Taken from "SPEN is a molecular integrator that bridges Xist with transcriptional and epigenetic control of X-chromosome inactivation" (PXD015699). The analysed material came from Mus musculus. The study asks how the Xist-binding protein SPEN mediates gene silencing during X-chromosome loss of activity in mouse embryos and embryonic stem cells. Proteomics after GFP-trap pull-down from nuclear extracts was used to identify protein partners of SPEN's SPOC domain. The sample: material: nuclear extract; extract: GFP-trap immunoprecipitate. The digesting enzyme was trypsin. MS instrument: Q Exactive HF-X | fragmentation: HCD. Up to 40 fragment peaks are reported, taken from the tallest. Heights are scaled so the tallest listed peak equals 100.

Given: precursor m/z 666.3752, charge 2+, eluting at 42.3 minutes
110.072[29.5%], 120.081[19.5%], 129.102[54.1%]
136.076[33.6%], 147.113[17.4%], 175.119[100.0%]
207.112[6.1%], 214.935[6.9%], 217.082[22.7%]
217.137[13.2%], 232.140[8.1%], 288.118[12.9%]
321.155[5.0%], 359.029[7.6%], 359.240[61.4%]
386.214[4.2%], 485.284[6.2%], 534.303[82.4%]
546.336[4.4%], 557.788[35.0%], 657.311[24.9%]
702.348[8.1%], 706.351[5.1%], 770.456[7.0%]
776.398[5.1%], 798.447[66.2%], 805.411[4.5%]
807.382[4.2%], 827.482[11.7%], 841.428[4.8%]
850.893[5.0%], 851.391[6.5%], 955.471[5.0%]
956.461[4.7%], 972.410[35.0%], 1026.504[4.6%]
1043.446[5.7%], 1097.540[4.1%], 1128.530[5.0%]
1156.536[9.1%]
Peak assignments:
175.119  y1 +R
534.303  y4 +PVY
706.351  y6 +GD
798.447  b8
321.155  y2-NH3
770.456  a8
136.076  imm. Y
Best hit: LGSLRVGDPVYR (0.90)
Elemental formula: C59H98N18O17; Monoisotopic mass: 1330.7357 Da; Precursor mass error: +0.1 ppm; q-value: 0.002; Taxon: Mus musculus; Neutral mass: 1330.736 Da; Order taken from the database: L1-V6, G7-D8, P9-Y11